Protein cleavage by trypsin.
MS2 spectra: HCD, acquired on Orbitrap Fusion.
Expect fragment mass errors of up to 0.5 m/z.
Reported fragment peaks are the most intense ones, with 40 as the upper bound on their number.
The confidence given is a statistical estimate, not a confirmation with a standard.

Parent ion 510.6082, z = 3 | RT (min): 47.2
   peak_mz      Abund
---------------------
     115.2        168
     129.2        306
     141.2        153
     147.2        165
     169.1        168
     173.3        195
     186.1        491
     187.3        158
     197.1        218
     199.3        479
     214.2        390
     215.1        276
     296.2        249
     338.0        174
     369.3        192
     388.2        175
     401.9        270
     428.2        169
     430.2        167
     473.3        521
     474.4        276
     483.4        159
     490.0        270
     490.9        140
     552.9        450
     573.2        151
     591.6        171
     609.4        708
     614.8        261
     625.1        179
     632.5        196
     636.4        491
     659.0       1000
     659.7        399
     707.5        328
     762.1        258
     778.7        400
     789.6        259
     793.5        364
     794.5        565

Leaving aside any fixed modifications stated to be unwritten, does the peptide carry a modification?
None.

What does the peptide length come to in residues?
It has 13 residues.

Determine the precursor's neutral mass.
1528.803 Da, the result of (m/z minus 1.00728) times 3.

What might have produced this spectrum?
NVVLTVETMDRPR, very high, 99%

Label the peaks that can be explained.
{"186.1": "a2", "197.1": "b2-NH3", "214.2": "b2", "369.3": "b7-H2O^2+ or y9^3+", "388.2": "y6^2+", "428.2": "y3", "552.9": "y9^2+", "609.4": "y10^2+", "659.0": "y11^2+"}

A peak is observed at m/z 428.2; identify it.
m/z 428.2 is identified as y3, representing the last 3 residues (RPR), charge 1+.

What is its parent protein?
Probable potassium transport system protein Kup (kup, A0AAX3WLY2), residues 551 to 563 (not unique: other genes encoding it, 2).

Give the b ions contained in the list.
b2.